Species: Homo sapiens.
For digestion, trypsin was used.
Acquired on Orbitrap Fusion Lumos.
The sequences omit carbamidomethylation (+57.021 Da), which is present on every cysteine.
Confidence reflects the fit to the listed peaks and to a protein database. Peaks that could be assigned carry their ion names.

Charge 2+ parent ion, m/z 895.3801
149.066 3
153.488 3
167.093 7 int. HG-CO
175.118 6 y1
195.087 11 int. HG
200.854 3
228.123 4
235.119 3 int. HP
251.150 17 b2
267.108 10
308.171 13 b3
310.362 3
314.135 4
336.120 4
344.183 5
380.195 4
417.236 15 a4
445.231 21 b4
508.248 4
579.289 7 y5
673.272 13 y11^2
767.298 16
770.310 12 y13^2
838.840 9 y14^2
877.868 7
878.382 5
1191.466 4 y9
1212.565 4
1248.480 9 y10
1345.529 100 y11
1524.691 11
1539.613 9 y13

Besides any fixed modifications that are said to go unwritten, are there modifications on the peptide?
No, none.

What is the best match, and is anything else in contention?
LHGHPGCCYETAMTR
Probability: 0.99